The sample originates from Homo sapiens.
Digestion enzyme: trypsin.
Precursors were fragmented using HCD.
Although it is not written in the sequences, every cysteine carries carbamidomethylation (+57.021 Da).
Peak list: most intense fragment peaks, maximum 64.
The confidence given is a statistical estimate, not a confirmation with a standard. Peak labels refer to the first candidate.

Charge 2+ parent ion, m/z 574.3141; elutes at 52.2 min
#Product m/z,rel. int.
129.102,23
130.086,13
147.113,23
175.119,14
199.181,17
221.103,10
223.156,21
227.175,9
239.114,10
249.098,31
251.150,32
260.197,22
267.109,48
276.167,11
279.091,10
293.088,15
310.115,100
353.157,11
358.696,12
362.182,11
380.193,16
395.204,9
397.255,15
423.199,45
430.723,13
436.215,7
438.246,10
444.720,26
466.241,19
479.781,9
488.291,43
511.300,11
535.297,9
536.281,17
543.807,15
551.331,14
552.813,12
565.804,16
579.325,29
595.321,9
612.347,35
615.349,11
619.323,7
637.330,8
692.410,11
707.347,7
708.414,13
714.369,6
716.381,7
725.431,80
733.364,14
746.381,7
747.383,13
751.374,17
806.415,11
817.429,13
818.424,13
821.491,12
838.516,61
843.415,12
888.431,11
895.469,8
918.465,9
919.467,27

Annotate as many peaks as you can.
129.102 y1-H2O | 130.086 y1-NH3 | 147.113 y1 | 199.181 LL-CO internal | 223.156 HL-CO internal | 227.175 LL internal | 251.150 HL internal | 260.197 y2 | 310.115 b2 | 353.157 TNH internal | 395.204 a3 | 397.255 y3 | 423.199 b3 | 444.720 b7++ | 466.241 LTNH internal | 479.781 y8-NH3++ | 488.291 y8++ | 511.300 y4 | 536.281 b4 | 565.804 p-NH3++ | 595.321 y5-NH3 | 612.347 y5 | 619.323 b5-H2O | 637.330 b5 | 725.431 y6 | 733.364 b6-H2O | 751.374 b6 | 821.491 y7-NH3 | 838.516 y7 | 888.431 b7

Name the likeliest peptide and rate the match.
[Carbamyl]-EHLLTNHLK
Reliability: firm
Not ruled out: none found

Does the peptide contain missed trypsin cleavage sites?
No.

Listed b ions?
b2, b3, b4, b5, b6 and b7.